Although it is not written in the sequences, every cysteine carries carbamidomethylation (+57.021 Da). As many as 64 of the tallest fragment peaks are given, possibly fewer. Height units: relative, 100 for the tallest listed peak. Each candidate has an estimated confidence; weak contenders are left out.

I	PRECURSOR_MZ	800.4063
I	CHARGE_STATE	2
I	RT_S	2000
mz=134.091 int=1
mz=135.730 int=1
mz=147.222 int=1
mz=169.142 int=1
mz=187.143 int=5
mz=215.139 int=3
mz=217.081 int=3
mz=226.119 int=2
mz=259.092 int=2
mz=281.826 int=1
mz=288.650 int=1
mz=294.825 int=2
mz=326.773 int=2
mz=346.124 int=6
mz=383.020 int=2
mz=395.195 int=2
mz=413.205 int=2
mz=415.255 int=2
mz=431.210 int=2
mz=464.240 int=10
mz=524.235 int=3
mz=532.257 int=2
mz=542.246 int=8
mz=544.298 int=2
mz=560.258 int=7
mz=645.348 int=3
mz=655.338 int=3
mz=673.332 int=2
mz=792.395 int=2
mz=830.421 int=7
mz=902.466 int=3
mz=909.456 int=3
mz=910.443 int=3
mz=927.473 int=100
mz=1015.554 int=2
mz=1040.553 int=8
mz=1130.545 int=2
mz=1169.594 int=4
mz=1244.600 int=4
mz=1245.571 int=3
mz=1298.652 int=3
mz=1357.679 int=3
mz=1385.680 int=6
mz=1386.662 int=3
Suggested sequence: TLSEEIPPMADQIR (probable, 90%)
Mods: none; Chemical formula: C68H114N18O24S; Precursor error: +0.4 ppm; Organism: Ferrimicrobium acidiphilum; Neutral mass: 1598.798 Da; Specificity: one end was not made by the enzyme; Residues the ladder does not order: T1-L2, P8-R14
Marked peaks:
mz,ion
187.14,a2
215.14,b2
217.08,internal SE
259.09,internal EE
346.12,internal SEE
413.21,b4-H2O
431.21,b4
464.24,y8^2
542.25,b5-H2O
560.26,b5
645.35,a6
655.34,b6-H2O
673.33,b6
830.42,y7
909.46,y8-H2O
910.44,y8-NH3
927.47,y8
1040.55,y9
1169.59,y10
1298.65,y11
1385.68,y12

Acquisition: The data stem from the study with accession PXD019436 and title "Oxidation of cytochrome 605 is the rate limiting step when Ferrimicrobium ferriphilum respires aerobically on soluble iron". In terms of species, the sample is from Ferrimicrobium acidiphilum DSM 19497. The sample: strain: DSM 19497; material: cells. Protease: trypsin. Recorded with HCD fragmentation (instrument: Orbitrap Fusion).